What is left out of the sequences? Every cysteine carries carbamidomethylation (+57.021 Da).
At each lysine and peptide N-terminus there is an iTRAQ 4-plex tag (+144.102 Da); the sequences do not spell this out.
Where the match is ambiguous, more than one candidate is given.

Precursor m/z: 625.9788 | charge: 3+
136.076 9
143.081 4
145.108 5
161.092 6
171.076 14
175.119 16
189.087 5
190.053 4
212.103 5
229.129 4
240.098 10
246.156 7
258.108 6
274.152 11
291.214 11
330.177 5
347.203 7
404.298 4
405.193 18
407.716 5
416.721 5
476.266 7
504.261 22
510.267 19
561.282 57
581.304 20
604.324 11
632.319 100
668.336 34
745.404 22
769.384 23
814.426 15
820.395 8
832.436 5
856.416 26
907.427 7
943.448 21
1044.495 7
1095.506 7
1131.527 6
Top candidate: EMVGALSTSSTSAYTAR (prob. 0.99)
PTMs: only the fixed ones
Elemental formula: C75[13C]3H130N21[15N]O29S
Error: -1.1 ppm
Explained intensity: 87%
Backbone bonds with an ion: 16 of 16
Taxon: Mus musculus
Observed mass: 1874.915 Da
Annotated peaks: 632.319 -> b5+ | 561.282 -> b4+ | 668.336 -> y6+ | 856.416 -> y8+ | 769.384 -> y7+ | 504.261 -> b3+ | 745.404 -> b6+ | 943.448 -> y9+ | 581.304 -> y5+ | 510.267 -> y4+ | 405.193 -> b2+ | 175.119 -> y1+ | 814.426 -> b7-H2O+ | 171.076 -> int ST-H2O | 604.324 -> a5+ | 274.152 -> b1+ | 136.076 -> imm(Y) | 347.203 -> y3+ | 476.266 -> a3+ | 246.156 -> y2+ | 1044.495 -> y10+ | 161.092 -> int ST-CO | 1131.527 -> y11+ | 145.108 -> tag ion | 330.177 -> y3-NH3+ | 832.436 -> b7+ | 189.087 -> int ST | 229.129 -> y2-NH3+

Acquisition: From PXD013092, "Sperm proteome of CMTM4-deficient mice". Organism: Mus musculus. Conditions of this sample: material: sperm; itraq mix: Cmtm4 knockout and wild type. Enzyme used for proteolysis: trypsin. MS instrument: Q Exactive.